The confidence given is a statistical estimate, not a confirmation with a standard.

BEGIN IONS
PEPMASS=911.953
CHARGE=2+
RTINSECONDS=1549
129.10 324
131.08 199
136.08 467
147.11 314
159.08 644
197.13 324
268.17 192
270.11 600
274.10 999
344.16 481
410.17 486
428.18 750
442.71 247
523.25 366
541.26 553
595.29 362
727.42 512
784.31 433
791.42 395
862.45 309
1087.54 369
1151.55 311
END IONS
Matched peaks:
y1 +K 147.11
y5 595.29
y7 +PV 791.42
y8 +A 862.45
y11 +SSD 1151.55
b2 +SA 159.08
b3 +D 274.10
y1-H2O 129.10
y7-CH4SO 727.42
y11-CH4SO 1087.54
b5-H2O 428.18
b6-H2O 541.26
a2 131.08
int PV 197.13
int APV 268.17
Peptide candidates:
1. SADATLLSSDAPVMVM[Oxidation]AK [0.60]
2. SADATLLSSDAPVM[Oxidation]VMAK [0.25]
The site of the modification is ambiguous.

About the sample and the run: Digestion was done with trypsin. Note that the instrument was Q Exactive.